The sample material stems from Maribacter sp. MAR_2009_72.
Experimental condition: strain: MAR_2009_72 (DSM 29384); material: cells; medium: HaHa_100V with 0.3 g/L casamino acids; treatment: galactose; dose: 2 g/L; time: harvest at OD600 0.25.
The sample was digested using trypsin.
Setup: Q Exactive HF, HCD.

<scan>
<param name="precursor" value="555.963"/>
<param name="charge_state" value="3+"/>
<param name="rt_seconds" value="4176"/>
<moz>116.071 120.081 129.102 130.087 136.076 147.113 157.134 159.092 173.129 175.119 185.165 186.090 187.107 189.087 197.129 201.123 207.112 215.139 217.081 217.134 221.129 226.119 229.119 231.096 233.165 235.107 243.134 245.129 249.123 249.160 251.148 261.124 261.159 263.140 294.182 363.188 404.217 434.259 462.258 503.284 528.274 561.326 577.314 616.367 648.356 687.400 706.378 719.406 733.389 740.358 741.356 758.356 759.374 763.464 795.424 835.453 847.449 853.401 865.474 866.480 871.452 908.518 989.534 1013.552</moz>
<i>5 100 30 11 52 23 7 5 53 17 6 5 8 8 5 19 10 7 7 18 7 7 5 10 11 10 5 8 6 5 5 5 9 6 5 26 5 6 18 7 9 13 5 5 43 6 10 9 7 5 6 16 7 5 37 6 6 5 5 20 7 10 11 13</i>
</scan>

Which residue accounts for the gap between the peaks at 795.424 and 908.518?
The separation is 113.094, consistent with leucine or isoleucine (L/I) at residue mass 113.084.

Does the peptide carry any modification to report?
Negative.

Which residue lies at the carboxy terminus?
Lysine [K].

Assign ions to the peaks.
147.113 = y1 +K, 363.188 = y3 +SE, 462.258 = y4 +V, 561.326 = y5 +V, 648.356 = y6 +S, 795.424 = y7 +F, 908.518 = y8 +L, 528.274 = b5, 871.452 = b8 +TEL, 129.102 = y1-H2O, 130.087 = y1-NH3, 226.119 = b2-H2O, 740.358 = b7-H2O, 120.081 = Imm-F

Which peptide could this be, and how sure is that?
DKNAVTELFSVVSEK - 99%

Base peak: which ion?
The ion at m/z 120.081 is Imm-F, corresponding to the immonium ion of phenylalanine.

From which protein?
Large ribosomal subunit protein bL17 (rplQ, A0A1H4NCD6, Maribacter dokdonensis), residues 79 to 93.

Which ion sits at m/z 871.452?
The peak at m/z 871.452 is assigned to b8, which represents the first 8 residues (DKNAVTEL), charge 1+.

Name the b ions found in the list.
b5 and b8.